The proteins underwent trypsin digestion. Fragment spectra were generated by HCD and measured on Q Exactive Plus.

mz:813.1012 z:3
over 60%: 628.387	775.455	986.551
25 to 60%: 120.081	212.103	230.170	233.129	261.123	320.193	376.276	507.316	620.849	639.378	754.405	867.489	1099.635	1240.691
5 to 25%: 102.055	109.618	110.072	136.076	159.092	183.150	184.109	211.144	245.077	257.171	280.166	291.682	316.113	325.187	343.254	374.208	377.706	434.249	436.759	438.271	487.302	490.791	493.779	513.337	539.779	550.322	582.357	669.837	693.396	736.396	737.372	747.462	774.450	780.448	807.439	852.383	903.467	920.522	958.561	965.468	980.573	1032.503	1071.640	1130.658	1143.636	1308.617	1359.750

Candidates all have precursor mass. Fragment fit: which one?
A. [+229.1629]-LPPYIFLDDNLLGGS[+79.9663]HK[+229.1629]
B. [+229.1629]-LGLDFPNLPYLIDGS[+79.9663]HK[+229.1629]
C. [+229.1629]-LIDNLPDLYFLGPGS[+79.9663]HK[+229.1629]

Answer: B
b and y ions matched: 4 for A, 13 for B and 4 for C.

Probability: 0.99
Ion assignments: 110.07 imm H, 120.08 imm F, 136.08 imm Y, 183.15 int. LP-CO, 184.11 int. PN-CO, 211.14 int. LP, 212.10 int. PN, 230.17 whole tag, 233.13 int. PY-CO, 257.17 y2^2, 261.12 int. PY, 291.68 y3-H3PO4^2, 320.19 y4-H3PO4^2, 325.19 int. PNL, 343.25 b1, 374.21 int. LPY, 376.28 y1, 377.71 y5-H3PO4^2, 434.25 y6-H3PO4^2, 490.79 y7-H3PO4^2, 513.34 y2, 539.78 y7^2, 582.36 y3-H3PO4, 620.85 y9-H3PO4^2, 628.39 b4, 639.38 y4-H3PO4, 669.84 y9^2, 747.46 a5, 754.41 y5-H3PO4, 775.46 b5, 780.45 p-H3PO4^3, 852.38 y5, 867.49 y6-H3PO4, 958.56 a7, 965.47 y6, 980.57 y7-H3PO4, 986.55 b7, 1071.64 a8, 1099.64 b8, 1143.64 y8-H3PO4, 1240.69 y9-H3PO4, 1359.75 b10